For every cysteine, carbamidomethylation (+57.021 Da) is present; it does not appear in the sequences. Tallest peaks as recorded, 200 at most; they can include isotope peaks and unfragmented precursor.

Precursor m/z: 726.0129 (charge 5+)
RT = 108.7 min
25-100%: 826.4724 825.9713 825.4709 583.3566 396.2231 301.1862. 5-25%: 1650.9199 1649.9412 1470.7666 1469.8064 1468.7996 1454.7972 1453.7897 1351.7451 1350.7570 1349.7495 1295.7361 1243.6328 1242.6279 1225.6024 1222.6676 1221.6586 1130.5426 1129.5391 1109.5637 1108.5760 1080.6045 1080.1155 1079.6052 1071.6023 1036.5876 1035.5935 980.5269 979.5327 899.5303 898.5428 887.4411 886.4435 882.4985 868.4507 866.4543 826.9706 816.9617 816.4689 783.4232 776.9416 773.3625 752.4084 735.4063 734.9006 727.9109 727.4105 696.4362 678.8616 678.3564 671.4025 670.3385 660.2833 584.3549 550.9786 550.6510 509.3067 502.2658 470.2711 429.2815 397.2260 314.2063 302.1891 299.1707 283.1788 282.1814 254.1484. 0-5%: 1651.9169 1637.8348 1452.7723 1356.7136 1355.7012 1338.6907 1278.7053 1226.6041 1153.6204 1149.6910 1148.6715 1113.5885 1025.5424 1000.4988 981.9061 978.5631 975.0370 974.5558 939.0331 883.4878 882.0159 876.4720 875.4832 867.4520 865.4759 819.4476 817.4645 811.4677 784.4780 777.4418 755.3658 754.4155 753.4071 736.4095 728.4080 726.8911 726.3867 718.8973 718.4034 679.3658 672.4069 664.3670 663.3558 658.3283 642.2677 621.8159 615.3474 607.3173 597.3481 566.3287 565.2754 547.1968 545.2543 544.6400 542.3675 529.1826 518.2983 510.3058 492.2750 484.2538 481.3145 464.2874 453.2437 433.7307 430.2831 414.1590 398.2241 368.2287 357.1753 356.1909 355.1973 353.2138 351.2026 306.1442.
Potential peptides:
  IISGSEADIKVGNALPLANIPVGTFIHNIELKPGK [very strong, 99%]
PTMs: none
Elemental formula: C165H273N43O48
Monoisotopic mass: 3625.0243 Da
Mass error: +1.0 ppm
Backbone bonds with an ion: 23 of 34
Taxon: Streptococcus mutans
Neutral mass: 3625.028 Da
Ion assignments:
y15 2+ 825.4709
y15 2+ isotope 825.9713
y3 301.1862
int NALP 396.2231
y15 2+ 2nd isotope 826.4724
int ALP 282.1814
b15 1468.7996
y9 1035.5935
b15 isotope 1469.8064
int PLANI 509.3067
y15 3+ 550.6510
y3 isotope 302.1891
y15 1649.9412
y20 2+ isotope 1080.1155
b9 886.4435
int NALP isotope 397.2260
b8 773.3625
y15-H2O 2+ 816.4689
b15 2+ isotope 735.4063
y8 898.5428
y4 429.2815
y9 isotope 1036.5876
y15 2+ 3rd isotope 826.9706
int NAL 299.1707
b14 2+ 678.3564
b16 2+ 783.4232
y20 2+ 1079.6052
y14 2+ 776.9416
y13 1453.7897
b9 isotope 887.4411
b15 2+ 734.9006
y13 isotope 1454.7972
y11 1295.7361
y6 671.4025
b9-H2O 868.4507
int PVG 254.1484
int PVGTF 502.2658
b3 314.2063
b14 2+ isotope 678.8616
b14 1355.7012
int PVGTFI 615.3474
y14 2+ isotope 777.4418
y5 542.3675
y17 2+ 939.0331
y7 784.4780
y16 2+ 882.0159
int PLANI isotope 510.3058
y13-H2O 2+ 718.4034
b12-NH3 1153.6204
y10-NH3 2+ 566.3287
b14 isotope 1356.7136
b11 1113.5885
y10 1148.6715
int NIE 357.1753
int GNAL 356.1909
y11-NH3 1278.7053
y18 2+ 974.5558
b8-H2O 755.3658
b14 2+ 2nd isotope 679.3658
y6 isotope 672.4069
int PVGT 355.1973
b7 658.3283
b18 2+ 875.4832
b14-NH3 1338.6907
int GTF 306.1442
b4-H2O 353.2138
y9 2+ 518.2983
y4 isotope 430.2831

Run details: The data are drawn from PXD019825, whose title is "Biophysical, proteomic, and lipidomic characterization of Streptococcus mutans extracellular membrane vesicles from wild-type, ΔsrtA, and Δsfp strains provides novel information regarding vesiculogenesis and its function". The sample material stems from Streptococcus mutans serotype C. Conditions of this sample: material: cytoplasmic membrane; medium: Terleckyj defined medium; genotype: sfp deletion. Proteins were cut into peptides with trypsin. Tandem mass spectra were obtained on Q Exactive HF.